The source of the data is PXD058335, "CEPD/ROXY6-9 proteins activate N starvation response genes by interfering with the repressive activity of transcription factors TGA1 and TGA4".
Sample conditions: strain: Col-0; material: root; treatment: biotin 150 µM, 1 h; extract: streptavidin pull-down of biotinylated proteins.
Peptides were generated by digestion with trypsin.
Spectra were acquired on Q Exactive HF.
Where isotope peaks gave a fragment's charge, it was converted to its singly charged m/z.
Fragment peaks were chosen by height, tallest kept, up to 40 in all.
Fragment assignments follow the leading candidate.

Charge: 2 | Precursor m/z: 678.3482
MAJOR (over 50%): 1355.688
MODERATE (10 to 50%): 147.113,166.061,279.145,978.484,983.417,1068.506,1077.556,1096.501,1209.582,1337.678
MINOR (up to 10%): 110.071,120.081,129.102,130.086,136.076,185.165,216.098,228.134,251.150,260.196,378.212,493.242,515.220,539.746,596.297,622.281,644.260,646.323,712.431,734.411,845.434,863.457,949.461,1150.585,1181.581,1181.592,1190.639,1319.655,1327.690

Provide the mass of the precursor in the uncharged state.
From (m/z − 1.00728) × 2 we get 1354.682 Da.

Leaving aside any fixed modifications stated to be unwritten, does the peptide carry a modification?
Yes, list formylation on the N-terminus and oxidation on M4.

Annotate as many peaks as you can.
- y8, 978.484
- y9, 1077.556
- y10, 1190.639
- b1, 166.061
- b2, 279.145
- b3, 378.212
- b5, 596.297
- b10, 1181.581
- a2, 251.150
- precursor, 1355.688
- H immonium, 110.071

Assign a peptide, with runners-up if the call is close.
(+27.99)-HIVM(+15.99)AATREQR (85%)

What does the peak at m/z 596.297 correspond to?
At m/z 596.297: b5, corresponding to the first 5 residues (HIVMA), charge 1+.

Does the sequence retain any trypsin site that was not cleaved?
The sequence shows 1: after R8.

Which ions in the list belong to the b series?
b1, b2, b3, b5 and b10.

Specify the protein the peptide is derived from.
P-loop containing nucleoside triphosphate hydrolases superfamily protein (At2g30630, F4INW4), residues 189 to 199 (other genes whose proteins hold it: 2).